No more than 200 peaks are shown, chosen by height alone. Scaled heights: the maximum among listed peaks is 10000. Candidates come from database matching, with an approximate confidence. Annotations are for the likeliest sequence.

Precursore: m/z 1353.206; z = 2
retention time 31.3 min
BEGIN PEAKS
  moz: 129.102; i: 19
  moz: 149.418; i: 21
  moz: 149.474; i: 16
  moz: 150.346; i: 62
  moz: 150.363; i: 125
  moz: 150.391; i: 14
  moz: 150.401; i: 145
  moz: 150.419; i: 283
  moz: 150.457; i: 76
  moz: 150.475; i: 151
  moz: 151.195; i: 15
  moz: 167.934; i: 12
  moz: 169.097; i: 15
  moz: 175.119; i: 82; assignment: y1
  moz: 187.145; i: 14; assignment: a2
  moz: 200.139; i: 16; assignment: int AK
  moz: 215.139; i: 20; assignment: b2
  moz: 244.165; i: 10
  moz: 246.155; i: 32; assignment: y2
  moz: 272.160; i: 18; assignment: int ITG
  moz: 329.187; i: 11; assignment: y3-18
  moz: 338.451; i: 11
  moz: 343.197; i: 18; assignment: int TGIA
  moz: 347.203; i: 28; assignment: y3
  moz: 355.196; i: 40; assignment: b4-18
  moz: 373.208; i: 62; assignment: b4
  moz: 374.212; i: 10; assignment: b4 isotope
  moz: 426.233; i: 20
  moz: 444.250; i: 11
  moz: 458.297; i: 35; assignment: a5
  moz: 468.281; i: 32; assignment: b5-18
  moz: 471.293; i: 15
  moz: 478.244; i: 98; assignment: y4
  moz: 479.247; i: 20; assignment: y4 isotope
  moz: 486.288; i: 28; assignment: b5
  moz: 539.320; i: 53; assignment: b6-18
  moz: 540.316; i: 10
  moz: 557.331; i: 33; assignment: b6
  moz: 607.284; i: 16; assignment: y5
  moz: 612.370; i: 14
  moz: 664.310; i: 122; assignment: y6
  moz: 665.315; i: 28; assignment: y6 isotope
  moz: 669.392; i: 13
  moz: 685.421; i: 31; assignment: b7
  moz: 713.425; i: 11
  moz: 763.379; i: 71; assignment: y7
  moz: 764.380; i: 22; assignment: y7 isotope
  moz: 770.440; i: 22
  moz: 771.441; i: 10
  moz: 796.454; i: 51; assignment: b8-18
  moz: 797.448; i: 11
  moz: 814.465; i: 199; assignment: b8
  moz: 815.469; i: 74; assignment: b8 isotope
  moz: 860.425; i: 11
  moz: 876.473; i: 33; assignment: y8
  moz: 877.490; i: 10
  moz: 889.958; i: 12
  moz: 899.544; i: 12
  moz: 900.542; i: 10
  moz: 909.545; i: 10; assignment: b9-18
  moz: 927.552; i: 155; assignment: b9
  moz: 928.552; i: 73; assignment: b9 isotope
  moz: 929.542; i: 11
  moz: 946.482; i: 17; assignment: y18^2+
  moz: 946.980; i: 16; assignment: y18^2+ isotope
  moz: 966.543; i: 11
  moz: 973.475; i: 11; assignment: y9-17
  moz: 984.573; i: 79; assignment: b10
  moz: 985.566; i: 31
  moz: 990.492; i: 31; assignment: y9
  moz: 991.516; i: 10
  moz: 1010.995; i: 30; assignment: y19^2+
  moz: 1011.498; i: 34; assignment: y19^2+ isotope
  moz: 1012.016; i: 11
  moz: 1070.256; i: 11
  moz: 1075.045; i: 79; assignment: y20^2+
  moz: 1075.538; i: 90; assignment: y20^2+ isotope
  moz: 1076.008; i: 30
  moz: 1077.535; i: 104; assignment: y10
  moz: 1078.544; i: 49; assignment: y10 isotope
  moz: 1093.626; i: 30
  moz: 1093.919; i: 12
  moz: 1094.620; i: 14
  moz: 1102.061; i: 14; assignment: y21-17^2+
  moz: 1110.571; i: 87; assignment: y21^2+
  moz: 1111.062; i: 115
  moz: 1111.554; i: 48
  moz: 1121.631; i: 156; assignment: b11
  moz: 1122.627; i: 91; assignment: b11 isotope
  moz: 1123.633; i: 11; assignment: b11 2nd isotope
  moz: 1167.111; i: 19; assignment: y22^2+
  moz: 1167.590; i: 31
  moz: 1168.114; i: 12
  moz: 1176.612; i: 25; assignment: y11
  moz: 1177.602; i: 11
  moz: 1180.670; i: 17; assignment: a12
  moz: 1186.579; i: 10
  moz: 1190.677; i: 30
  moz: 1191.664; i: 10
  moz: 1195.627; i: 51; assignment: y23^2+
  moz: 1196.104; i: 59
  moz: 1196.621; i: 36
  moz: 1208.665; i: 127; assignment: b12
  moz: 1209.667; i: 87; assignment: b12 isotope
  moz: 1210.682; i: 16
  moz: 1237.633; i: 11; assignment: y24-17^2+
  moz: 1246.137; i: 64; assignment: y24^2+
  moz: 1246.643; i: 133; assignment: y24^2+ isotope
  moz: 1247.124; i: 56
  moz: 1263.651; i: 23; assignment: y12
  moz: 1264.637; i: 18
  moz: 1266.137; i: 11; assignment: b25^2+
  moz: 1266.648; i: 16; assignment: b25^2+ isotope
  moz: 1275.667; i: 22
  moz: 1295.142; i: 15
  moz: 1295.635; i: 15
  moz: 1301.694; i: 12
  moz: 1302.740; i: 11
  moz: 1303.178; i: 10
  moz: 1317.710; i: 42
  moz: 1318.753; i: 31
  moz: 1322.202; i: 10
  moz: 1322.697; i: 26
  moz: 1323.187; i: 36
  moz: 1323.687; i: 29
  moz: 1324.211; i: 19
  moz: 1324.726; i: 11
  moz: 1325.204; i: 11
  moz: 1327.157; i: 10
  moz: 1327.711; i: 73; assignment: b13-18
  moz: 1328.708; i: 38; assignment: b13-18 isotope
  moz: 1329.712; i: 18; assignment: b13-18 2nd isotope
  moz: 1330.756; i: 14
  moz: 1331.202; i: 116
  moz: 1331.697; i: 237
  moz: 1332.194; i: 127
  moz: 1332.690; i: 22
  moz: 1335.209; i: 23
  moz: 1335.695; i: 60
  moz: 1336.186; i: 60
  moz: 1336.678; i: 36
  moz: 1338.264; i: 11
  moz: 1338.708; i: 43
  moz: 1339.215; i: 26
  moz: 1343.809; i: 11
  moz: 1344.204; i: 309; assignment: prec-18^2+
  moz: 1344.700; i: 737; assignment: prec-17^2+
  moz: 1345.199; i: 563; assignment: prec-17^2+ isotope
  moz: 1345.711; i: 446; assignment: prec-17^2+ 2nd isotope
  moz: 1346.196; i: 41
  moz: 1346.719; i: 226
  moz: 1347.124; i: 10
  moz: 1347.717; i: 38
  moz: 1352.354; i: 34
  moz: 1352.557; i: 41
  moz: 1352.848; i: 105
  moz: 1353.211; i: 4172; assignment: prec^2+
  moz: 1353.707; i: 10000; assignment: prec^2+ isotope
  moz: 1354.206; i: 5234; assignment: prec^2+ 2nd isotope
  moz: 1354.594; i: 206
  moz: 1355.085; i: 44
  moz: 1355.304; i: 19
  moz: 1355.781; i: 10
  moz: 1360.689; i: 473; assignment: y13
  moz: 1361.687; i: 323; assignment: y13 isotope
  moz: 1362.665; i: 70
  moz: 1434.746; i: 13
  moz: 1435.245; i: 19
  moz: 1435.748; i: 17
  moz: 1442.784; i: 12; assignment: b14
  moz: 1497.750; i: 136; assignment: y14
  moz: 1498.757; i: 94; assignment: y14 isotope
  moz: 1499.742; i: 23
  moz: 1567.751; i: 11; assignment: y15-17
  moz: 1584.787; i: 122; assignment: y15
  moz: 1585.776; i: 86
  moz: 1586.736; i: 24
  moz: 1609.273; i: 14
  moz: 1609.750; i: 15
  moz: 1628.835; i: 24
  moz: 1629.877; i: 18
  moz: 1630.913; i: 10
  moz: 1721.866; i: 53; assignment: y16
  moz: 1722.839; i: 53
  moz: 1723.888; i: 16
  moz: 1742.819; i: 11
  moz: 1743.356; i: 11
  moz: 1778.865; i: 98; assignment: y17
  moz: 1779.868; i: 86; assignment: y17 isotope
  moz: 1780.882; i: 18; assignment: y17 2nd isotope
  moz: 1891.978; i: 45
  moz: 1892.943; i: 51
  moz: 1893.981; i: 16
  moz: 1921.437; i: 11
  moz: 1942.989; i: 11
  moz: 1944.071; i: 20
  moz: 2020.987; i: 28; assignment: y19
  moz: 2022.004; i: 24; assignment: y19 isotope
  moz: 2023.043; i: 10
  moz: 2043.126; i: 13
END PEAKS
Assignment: TITGIAKEIGHSHPSVSNIVGEMTAR (prob. 99%)
Theoretical neutral mass: 2704.3966 Da | Bond coverage: 24 of 25 | Protein: Transcriptional regulator, MarR family with acetyltransferase activity (Amuc_0834, B2UQD2) | Location: 56-81 | Protein's organism: Akkermansia muciniphila | Observed mass: 2704.397 Da | Order not shown by the fragments: T1-I2

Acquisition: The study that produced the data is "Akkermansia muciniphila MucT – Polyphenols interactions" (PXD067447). The sample was sourced from Akkermansia muciniphila ATCC BAA-835. Sample details: strain: MucT (ATCC BAA-835); material: cells; medium: basal medium; treatment: vehicle control; time: 21 h. Proteolytic enzyme: trypsin. MS2 spectra: HCD, acquired on Orbitrap Exploris 480.